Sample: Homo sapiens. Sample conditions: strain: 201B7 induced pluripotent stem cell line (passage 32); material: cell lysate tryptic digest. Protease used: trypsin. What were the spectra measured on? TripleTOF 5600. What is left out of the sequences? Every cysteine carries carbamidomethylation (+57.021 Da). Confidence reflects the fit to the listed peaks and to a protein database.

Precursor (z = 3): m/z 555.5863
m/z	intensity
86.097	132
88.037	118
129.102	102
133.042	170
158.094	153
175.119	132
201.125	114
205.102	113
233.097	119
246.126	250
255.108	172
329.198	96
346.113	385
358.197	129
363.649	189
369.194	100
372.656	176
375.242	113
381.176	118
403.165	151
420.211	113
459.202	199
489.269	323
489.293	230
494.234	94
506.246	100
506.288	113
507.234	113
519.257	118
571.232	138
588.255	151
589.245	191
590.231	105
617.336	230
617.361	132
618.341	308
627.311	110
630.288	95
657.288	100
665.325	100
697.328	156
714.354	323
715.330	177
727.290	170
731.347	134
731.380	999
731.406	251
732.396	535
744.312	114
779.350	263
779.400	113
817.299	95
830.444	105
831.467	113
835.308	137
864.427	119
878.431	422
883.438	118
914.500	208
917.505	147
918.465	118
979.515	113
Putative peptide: NACIECSVNQNSIR
Posterior probability: 0.99
Alternatives: -
Mods: only the fixed ones; Formula: C64H109N23O25S2; Error: -2.1 ppm; Explained intensity: 34%; Backbone bonds with an ion: 9 of 13; Residues the ladder does not order: N1-C3, C6-S7, S12-I13
Marked peaks: 86.097 immonium L/I; 133.042 immonium C(cam); 158.094 a2; 175.119 y1; 346.113 b3; 375.242 y3; 403.165 internal CIE; 459.202 b4; 489.269 y4; 588.255 b5; 617.336 y5; 714.354 y6-NH3; 731.380 y6; 817.299 b7-H2O; 830.444 y7; 835.308 b7